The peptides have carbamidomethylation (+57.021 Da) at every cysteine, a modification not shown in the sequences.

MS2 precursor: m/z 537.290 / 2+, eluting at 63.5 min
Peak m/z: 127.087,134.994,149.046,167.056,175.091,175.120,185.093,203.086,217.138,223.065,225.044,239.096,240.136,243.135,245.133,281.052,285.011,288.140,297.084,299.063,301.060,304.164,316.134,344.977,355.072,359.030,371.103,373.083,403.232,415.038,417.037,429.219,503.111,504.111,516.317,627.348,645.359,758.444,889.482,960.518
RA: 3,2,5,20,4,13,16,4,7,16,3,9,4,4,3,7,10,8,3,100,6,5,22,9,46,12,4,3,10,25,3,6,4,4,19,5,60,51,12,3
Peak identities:
y1 +R 175.12
y2 +E 304.16
y3 +V 403.23
y4 +L 516.32
y5 +E 645.36
y6 +I 758.44
y7 +M 889.48
y8 +A 960.52
b2 +(ac)-AA 185.09
b3 +M 316.13
b4 +I 429.22
y5-H2O 627.35
a3 288.14
int AM-CO 175.09
int AM 203.09
int MI-CO 217.14
int IE 243.14
int MI 245.13
Candidate sequences:
1. (ac)-AAMIELVER [99%]
Modified residues: acetylation on the N-terminus
Chemical formula: C46H80N12O15S
Matched intensity: 46%
Bonds covered: 8 of 8
Species: Homo sapiens
Observed mass: 1072.565 Da

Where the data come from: Sample: Homo sapiens. Peptides were generated by digestion with trypsin. For these spectra the fragmentation method was HCD.